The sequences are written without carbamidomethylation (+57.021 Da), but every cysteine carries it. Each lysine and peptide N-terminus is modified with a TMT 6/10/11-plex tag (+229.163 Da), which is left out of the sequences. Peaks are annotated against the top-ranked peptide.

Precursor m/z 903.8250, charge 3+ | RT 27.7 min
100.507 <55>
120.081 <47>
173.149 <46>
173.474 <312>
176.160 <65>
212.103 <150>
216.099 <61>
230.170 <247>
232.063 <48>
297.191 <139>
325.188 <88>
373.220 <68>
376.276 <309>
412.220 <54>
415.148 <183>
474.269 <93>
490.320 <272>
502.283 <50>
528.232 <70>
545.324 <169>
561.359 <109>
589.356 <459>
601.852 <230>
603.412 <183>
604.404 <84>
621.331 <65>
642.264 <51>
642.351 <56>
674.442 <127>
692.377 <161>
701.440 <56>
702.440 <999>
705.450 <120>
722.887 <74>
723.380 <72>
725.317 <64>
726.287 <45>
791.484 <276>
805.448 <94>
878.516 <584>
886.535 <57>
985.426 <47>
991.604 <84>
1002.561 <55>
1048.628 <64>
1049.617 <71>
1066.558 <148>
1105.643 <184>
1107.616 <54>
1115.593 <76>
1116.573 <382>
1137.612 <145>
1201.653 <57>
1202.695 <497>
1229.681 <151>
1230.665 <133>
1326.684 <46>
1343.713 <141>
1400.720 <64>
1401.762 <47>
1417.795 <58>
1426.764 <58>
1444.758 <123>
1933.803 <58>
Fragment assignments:
- y1 +K, 376.276
- y2 +N, 490.320
- y5 +STL, 791.484
- y6 +S, 878.516
- y7 +I, 991.604
- y8 +G, 1048.628
- y9 +G, 1105.643
- y10 +P, 1202.695
- y10(2+), 601.852
- y12 +NT, 1417.795
- b3-CH4SO, 589.356
- b4-CH4SO, 702.440
- b8-CH4SO, 1115.593
- int PGG, 212.103
- int PGGI, 325.188
- int IPSN, 412.220
- cleaved tag, 230.170
What it could be:
1. M[+15.9949]LYIPSNDLNTPGGISSTLNK	0.99
Modifications: oxidation on M1
Calculated mass: 2708.4461 Da
Precursor mass error: +2.6 ppm
Share of listed intensity explained: 50%
Cleavages seen: 9 of 20
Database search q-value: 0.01
Protein match: Uncharacterized protein (CHLRE_07g321400v5, A0A2K3DJ22)
Location: 209-229
Measured neutral mass: 2708.453 Da

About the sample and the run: The sample was taken from Chlamydomonas reinhardtii. Experimental condition: material: extracellular vesicles from culture medium. Digestion: trypsin. The peptide ions were fragmented by HCD; the mass spectrometer was Orbitrap Fusion.